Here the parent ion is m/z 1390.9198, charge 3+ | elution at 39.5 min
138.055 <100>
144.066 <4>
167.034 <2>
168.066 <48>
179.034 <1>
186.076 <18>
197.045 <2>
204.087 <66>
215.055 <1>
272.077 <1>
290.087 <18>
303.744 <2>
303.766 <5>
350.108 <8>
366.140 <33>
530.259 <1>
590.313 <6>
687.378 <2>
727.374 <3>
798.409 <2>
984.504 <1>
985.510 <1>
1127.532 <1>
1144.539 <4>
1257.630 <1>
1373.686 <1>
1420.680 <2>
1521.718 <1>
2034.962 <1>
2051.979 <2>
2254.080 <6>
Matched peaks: no ion series assigned
Putative peptide: no reliable match

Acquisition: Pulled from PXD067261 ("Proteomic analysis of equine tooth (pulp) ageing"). The sample was prepared from Equus caballus. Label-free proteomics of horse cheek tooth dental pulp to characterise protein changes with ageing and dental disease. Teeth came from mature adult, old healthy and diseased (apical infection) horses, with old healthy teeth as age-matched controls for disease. Conditions of this sample: material: dental pulp of cheek tooth; extract: guanidine hydrochloride extract. Protease for the digest: trypsin. Acquisition was done on Q Exactive HF.